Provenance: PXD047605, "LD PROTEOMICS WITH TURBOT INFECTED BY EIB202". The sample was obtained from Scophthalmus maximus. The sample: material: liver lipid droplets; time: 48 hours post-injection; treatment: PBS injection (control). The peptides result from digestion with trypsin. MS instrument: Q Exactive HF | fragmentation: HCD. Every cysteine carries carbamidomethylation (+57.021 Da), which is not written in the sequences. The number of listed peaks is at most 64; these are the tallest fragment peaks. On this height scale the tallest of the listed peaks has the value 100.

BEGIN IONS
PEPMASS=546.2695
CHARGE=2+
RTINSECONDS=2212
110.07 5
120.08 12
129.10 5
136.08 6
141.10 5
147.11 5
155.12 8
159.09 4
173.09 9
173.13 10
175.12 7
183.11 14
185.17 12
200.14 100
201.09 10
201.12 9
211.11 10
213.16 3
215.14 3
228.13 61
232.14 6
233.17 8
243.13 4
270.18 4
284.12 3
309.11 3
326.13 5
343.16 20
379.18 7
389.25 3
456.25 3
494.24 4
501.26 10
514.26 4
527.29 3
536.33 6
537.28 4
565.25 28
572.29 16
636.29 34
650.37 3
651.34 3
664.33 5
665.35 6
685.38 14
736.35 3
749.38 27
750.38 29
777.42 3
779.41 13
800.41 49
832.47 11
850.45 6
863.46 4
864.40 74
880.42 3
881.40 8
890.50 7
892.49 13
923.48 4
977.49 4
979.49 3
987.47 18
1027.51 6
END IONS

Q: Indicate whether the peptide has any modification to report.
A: Reportable modification: yes; oxidation on M7.

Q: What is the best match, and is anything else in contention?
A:
#1 NLDLAWM(ox)GR (confidence 0.99)

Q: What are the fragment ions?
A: [(159.09, "immonium W"), (175.12, "y1"), (200.14, "a2"), (211.11, "b2-NH3"), (228.13, "b2"), (232.14, "y2"), (326.13, "b3-NH3"), (343.16, "b3"), (379.18, "y3"), (456.25, "b4"), (501.26, "y4-CH4SO"), (527.29, "b5"), (565.25, "y4"), (572.29, "y5-CH4SO"), (636.29, "y5"), (685.38, "y6-CH4SO"), (749.38, "y6"), (800.41, "y7-CH4SO"), (864.40, "y7"), (977.49, "y8")]

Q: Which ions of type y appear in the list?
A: y1, y2, y3, y4, y5, y6, y7 and y8.

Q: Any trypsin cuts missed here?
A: Missed cleavages: none.